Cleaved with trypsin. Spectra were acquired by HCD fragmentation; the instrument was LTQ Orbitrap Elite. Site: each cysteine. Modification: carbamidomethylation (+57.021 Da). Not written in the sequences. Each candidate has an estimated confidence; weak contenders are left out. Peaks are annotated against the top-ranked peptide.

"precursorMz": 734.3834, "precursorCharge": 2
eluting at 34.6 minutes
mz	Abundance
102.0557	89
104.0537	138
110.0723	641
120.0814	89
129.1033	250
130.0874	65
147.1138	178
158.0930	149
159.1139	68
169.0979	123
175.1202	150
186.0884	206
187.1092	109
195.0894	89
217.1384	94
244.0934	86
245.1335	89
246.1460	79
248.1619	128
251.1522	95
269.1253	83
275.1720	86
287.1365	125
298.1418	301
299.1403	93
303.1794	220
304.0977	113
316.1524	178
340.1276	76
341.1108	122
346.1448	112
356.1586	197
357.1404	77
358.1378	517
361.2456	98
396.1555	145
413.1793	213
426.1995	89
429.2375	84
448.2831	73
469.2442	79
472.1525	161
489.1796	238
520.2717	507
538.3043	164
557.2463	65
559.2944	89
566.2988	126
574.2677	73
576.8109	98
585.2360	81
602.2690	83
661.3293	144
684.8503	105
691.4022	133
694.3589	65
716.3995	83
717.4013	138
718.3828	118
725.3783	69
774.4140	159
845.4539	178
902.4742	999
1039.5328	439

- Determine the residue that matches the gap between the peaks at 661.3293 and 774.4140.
  The residue mass of leucine or isoleucine (L/I) is 113.0841, which matches the gap of 113.0847.

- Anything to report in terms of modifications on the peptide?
  Modifications to report: none.

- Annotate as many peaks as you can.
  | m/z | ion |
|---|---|
| 102.06 | imm(E) |
| 110.07 | imm(H) |
| 158.09 | y1-NH3 |
| 159.11 | a2 |
| 169.10 | b2-H2O |
| 175.12 | y1 |
| 187.11 | b2 |
| 195.09 | int. HG |
| 251.15 | int. LH |
| 298.14 | b3-H2O |
| 303.18 | y2 |
| 316.15 | b3 |
| 429.24 | b4 |
| 520.27 | y9²⁺ |
| 538.30 | a5 |
| 566.30 | b5 |
| 576.81 | y10²⁺ |
| 661.33 | y5 |
| 684.85 | y12²⁺ |
| 694.36 | b7 |
| 725.38 | precursor-H2O²⁺ |
| 774.41 | y6 |
| 845.45 | y7 |
| 902.47 | y8 |
| 1039.53 | y9 |

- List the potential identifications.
  1. VSELHGALTQEQR, near certain

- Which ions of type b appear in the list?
  b2, b3, b4, b5 and b7.